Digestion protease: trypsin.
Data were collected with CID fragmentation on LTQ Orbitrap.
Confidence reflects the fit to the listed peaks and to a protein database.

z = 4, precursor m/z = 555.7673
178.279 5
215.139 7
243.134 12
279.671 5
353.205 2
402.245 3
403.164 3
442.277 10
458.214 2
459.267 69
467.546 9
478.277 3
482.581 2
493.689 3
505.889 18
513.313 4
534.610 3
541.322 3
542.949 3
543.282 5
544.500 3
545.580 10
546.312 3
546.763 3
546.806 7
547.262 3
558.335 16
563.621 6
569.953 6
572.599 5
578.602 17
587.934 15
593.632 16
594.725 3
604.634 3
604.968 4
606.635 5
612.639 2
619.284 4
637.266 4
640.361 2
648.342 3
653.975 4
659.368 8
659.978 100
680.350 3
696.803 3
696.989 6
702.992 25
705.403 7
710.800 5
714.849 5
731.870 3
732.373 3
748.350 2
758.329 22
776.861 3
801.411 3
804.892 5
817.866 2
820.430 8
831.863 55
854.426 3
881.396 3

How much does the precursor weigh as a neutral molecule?
In daltons, 2219.040, from (m/z − 1.00728) × 4.

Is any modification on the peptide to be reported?
Yep: carbamidomethylation on C3 and deamidation on N7.

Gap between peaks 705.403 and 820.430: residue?
The separation is 115.027, consistent with aspartate (D) at residue mass 115.027.

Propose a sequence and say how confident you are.
IEC[Carbamidomethyl]ESPN[Deamidated]RHLYDFVGNIR [90%]

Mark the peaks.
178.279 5 n/a
215.139 7 a2
243.134 12 b2
279.671 5 y5++
353.205 2 y6++
402.245 3 y3
403.164 3 b3
442.277 10 n/a
458.214 2 n/a
459.267 69 y4
467.546 9 b11+++
478.277 3 n/a
482.581 2 n/a
493.689 3 n/a
505.889 18 b12+++
513.313 4 n/a
534.610 3 y13+++
541.322 3 n/a
542.949 3 n/a
543.282 5 n/a
544.500 3 n/a
545.580 10 n/a
546.312 3 n/a
546.763 3 n/a
546.806 7 n/a
547.262 3 n/a
558.335 16 y5
563.621 6 y14+++
569.953 6 n/a
572.599 5 n/a
578.602 17 n/a
587.934 15 b14+++
593.632 16 n/a
594.725 3 n/a
604.634 3 n/a
604.968 4 n/a
606.635 5 y15+++
612.639 2 n/a
619.284 4 b10++
637.266 4 n/a
640.361 2 n/a
648.342 3 n/a
653.975 4 n/a
659.368 8 n/a
659.978 100 y16+++
680.350 3 n/a
696.803 3 n/a
696.989 6 n/a
702.992 25 y17+++
705.403 7 y6
710.800 5 n/a
714.849 5 n/a
731.870 3 n/a
732.373 3 n/a
748.350 2 n/a
758.329 22 b12++
776.861 3 n/a
801.411 3 y13++
804.892 5 n/a
817.866 2 n/a
820.430 8 y7
831.863 55 b13++
854.426 3 n/a
881.396 3 b14++